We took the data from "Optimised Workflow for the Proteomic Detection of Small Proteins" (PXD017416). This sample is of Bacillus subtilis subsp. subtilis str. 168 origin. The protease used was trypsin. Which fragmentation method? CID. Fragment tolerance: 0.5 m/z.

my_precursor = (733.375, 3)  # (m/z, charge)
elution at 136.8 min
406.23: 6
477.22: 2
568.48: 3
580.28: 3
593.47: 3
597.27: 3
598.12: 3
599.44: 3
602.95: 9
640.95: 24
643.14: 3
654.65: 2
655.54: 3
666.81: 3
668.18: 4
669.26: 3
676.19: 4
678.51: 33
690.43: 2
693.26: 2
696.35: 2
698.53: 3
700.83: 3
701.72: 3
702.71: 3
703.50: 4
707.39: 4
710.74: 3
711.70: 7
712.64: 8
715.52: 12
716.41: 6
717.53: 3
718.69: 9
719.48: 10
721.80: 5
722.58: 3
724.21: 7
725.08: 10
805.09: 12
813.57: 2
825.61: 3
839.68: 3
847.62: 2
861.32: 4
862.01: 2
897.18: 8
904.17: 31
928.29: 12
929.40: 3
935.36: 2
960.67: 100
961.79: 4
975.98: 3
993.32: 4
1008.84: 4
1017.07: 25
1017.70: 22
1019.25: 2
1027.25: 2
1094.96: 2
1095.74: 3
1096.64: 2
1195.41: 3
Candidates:
  [Carbamyl]-IDALNKDERVGPNPDELLF [more likely than not]
Peak identities: 599.44: b10²⁺, 602.95: b16³⁺, 640.95: b17³⁺, 678.51: b18³⁺, 715.52: y6-H2O, 716.41: y6-H2O+i, 904.17: b16²⁺, 928.29: y16²⁺, 960.67: b17²⁺, 1017.07: b18²⁺